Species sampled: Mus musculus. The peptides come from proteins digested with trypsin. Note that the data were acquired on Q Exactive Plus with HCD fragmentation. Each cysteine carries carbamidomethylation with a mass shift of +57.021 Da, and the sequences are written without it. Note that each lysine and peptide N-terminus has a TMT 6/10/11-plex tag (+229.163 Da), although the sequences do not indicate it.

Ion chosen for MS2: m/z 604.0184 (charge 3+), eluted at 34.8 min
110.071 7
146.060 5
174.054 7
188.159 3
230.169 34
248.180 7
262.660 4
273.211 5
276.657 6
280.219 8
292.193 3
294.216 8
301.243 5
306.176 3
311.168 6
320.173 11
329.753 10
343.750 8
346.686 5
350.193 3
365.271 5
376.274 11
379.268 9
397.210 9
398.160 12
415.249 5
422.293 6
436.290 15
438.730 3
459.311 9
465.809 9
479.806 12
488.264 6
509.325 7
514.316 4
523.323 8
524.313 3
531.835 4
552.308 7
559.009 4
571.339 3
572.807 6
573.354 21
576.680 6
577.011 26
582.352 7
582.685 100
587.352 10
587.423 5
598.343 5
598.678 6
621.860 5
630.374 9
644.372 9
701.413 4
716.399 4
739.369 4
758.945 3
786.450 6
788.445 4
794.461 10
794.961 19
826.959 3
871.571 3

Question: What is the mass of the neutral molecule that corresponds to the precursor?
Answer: Using (m/z − 1.00728) × 3, the mass is 1809.033 Da.

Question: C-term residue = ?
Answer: K (lysine).

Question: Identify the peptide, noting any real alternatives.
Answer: KVANSSQNM(+15.99)K - confident

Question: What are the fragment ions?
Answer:
| m/z | ion |
|---|---|
| 230.169 | intact tag |
| 294.216 | b1++ |
| 343.750 | b2++ |
| 376.274 | y1 |
| 379.268 | b3++ |
| 436.290 | b4++ |
| 459.311 | y2-CH4SO |
| 479.806 | b5++ |
| 514.316 | b6-H2O++ |
| 523.323 | b6++ |
| 573.354 | y3-CH4SO |
| 582.685 | prec-CH4SO+++ |
| 587.352 | b7++ |
| 587.423 | b1 |
| 598.343 | prec-NH3+++ |
| 598.678 | prec-NH3+++ M+1 |
| 644.372 | b8++ |
| 701.413 | y4-CH4SO |
| 788.445 | y5-CH4SO |
| 871.571 | b4 |

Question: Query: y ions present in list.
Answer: y1.